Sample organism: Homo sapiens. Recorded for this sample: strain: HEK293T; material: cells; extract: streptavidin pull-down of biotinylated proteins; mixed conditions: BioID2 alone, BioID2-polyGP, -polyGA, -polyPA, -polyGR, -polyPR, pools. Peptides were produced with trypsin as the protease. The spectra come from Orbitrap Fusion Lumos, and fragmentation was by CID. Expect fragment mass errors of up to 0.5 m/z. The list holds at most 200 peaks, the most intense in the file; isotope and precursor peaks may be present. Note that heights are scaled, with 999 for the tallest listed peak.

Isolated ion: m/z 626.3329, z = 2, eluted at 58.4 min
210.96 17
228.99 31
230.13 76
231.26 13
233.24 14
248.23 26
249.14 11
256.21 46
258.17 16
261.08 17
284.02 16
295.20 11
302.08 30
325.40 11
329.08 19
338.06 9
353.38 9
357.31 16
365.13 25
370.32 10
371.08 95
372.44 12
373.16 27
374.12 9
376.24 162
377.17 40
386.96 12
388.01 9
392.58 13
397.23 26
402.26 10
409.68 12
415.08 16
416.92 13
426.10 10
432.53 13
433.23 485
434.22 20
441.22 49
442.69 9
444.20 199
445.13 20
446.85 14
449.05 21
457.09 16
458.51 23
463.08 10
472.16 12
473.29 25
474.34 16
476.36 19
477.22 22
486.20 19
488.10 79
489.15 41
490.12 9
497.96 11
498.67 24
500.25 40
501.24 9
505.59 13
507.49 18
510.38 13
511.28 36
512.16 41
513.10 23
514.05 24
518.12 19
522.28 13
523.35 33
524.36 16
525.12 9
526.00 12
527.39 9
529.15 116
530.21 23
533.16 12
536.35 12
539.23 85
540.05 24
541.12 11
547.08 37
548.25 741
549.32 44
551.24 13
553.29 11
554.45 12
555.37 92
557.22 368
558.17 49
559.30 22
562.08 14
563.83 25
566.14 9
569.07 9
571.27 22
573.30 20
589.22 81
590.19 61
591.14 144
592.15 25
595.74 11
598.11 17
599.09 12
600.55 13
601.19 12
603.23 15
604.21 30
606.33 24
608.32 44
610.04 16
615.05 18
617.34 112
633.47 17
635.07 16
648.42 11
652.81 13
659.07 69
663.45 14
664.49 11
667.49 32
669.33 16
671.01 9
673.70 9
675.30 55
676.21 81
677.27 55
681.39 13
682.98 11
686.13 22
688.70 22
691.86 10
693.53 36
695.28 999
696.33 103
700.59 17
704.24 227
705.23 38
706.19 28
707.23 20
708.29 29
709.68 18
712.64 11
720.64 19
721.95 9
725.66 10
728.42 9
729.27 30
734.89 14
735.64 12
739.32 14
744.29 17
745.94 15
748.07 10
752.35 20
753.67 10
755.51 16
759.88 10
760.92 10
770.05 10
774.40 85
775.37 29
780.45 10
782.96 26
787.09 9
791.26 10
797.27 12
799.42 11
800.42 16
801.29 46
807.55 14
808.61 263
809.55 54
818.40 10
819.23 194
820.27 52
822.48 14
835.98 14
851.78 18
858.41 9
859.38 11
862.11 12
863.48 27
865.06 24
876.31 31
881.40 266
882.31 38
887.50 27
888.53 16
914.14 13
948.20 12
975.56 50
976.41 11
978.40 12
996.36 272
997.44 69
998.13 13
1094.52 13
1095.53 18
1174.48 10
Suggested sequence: AAIDWFDGK[TMT6plex] (0.99)
PTMs: a TMT 6/10/11-plex tag on K9
Molecular formula: C56[13C]4H87N12[15N]O16
Matched intensity: 56%
Backbone bonds with an ion: 8 of 8
Peaks accounted for: 256.21 b3, 371.08 b4, 376.24 y1, 377.17 y1 isotope, 433.23 y2, 434.22 y2 isotope, 529.15 a5, 539.23 b5-H2O, 540.05 b5-H2O isotope, 548.25 y3, 549.32 y3 isotope, 555.37 y7++, 557.22 b5, 558.17 b5 isotope, 591.14 y8++, 617.34 p-H2O++, 695.28 y4, 696.33 y4 isotope, 704.24 b6, 705.23 b6 isotope, 801.29 b7-H2O, 819.23 b7, 820.27 b7 isotope, 863.48 y5-H2O, 876.31 b8, 881.40 y5, 882.31 y5 isotope, 996.36 y6, 997.44 y6 isotope